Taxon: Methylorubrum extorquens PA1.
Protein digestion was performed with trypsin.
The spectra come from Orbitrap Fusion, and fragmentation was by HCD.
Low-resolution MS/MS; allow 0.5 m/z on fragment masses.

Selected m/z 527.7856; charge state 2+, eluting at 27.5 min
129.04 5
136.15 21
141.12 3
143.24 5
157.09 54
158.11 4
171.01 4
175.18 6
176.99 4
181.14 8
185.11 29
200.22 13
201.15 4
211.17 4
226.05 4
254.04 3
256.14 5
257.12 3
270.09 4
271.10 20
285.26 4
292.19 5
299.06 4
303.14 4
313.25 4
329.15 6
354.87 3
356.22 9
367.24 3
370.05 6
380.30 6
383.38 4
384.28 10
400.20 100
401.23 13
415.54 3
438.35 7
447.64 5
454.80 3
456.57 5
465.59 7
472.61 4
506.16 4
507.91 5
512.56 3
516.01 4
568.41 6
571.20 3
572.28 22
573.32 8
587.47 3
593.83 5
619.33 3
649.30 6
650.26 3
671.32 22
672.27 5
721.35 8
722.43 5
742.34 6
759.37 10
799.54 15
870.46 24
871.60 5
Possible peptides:
#1 AIAGAVGDPGAR, 0.99
Precursor mass error: -0.1 ppm
Share of listed intensity explained: 57%
Backbone bonds with an ion: 8 of 11
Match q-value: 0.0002
Protein: Probable septum site-determining protein MinC (minC, A0A1S1P2R4)
Protein positions: 185-196
Taxon: Methylorubrum extorquens
Neutral mass: 1053.557 Da
Fragment ions:
mz,ion
400.20,y4
157.09,a2
185.11,b2
870.46,y10
572.28,y6
671.32,y7
799.54,y9
401.23,y4 13C
384.28,b5
356.22,a5
573.32,y6 13C
742.34,y8
175.18,y1
871.60,y10 13C
256.14,b3
672.27,y7 13C
313.25,b4
303.14,y3